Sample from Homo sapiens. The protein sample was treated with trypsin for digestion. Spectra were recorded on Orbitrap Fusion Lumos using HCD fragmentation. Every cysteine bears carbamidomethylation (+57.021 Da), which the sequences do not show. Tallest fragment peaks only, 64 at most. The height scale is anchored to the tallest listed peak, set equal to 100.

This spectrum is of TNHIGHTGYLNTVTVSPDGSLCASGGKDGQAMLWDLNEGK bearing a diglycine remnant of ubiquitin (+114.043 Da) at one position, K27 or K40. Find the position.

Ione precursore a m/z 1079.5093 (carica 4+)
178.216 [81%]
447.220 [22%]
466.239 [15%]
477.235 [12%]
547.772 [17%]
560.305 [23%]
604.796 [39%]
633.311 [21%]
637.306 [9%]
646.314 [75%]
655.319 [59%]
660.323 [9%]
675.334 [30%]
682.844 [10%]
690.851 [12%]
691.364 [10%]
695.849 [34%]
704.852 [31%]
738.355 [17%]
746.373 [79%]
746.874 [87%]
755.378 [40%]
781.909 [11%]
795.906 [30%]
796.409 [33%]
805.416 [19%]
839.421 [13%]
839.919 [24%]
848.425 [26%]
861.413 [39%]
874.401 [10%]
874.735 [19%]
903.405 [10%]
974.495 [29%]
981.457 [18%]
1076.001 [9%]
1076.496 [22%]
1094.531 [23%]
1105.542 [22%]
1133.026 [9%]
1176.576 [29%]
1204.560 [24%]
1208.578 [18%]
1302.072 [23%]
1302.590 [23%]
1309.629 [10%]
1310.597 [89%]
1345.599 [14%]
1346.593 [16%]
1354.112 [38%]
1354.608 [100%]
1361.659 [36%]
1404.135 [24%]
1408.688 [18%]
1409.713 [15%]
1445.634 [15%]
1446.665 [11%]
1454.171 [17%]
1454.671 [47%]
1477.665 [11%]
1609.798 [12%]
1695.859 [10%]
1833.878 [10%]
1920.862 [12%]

Supporting ion data: y6+ at 675.334, y7+ at 861.413 and y12+ at 1361.659. Fit: K27, not K40. Assigned site K27: TNHIGHTGYLNTVTVSPDGSLCASGGK[GG]DGQAMLWDLNEGK.

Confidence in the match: 0.99
Peak assignments: {"447.220": "y4+", "560.305": "y5+", "675.334": "y6+", "861.413": "y7+", "974.495": "y8+", "1105.542": "y9+", "1176.576": "y10+", "1361.659": "y12+", "1076.001": "y19++", "1204.560": "y22++", "1310.597": "y24++", "1354.112": "y25++", "1454.171": "y27++", "466.239": "b4+", "660.323": "b6+", "981.457": "b9+", "1094.531": "b10+", "547.772": "b10++", "1208.578": "b11+", "604.796": "b11++", "1309.629": "b12+", "655.319": "b12++", "1408.688": "b13+", "704.852": "b13++", "755.378": "b14++", "1695.859": "b16+", "848.425": "b16++", "1302.072": "y24-NH3++", "1345.599": "y25-NH3++", "646.314": "b12-H2O++", "695.849": "b13-H2O++", "746.373": "b14-H2O++", "746.874": "b14-NH3++", "795.906": "b15-H2O++", "796.409": "b15-NH3++", "839.421": "b16-H2O++", "839.919": "b16-NH3++", "1076.496": "y19++ 13C", "1354.608": "y25++ 13C", "1454.671": "y27++ 13C"}